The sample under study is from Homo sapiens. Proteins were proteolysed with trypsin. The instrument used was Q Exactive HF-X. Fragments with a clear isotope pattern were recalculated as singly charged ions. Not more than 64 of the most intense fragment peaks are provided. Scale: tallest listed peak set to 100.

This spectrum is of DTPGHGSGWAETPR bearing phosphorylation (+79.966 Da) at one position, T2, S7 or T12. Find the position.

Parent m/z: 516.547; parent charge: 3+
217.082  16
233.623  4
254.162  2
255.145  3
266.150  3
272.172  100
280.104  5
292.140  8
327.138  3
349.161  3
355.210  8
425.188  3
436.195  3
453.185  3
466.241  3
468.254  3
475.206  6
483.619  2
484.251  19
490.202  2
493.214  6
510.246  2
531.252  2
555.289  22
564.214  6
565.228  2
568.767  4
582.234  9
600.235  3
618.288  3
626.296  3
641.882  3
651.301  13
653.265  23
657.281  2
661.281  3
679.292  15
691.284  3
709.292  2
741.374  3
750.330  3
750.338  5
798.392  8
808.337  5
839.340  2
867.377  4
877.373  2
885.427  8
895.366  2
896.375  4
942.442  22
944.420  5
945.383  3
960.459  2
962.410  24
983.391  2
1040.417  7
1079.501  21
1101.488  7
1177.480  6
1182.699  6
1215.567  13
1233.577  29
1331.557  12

The modified site is T12, giving DTPGHGSGWAET(ph)PR. Looking at y4 at 582.234, y5 at 653.265 and y7 at 896.375, the match is with T12, not with S7. Fits T12, not T2: b2 at 217.082, y5 at 653.265 and y12 at 1331.557.

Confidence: high
Identified fragments: 217.082 = b2 | 254.162 = y2-H2O | 255.145 = y2-NH3 | 272.172 = y2 | 292.140 = internal-PGH | 327.138 = y5^2 | 349.161 = internal-PGHG | 355.210 = y3-H3PO4 | 436.195 = internal-PGHGS | 453.185 = y3 | 484.251 = y4-H3PO4 | 490.202 = b5-H2O | 493.214 = internal-PGHGSG | 555.289 = y5-H3PO4 | 564.214 = y4-H2O | 565.228 = b6 | 568.767 = y11-H3PO4^2 | 582.234 = y4 | 653.265 = y5 | 657.281 = y12-H2O^2 | 691.284 = b8-H2O | 709.292 = b8 | 741.374 = y6-H3PO4 | 798.392 = y7-H3PO4 | 839.340 = y6 | 867.377 = a9 | 877.373 = b9-H2O | 885.427 = y8-H3PO4 | 895.366 = b9 | 896.375 = y7 | 942.442 = y9-H3PO4 | 983.391 = y8 | 1040.417 = y9 | 1079.501 = y10-H3PO4 | 1177.480 = y10 | 1233.577 = y12-H3PO4 | 1331.557 = y12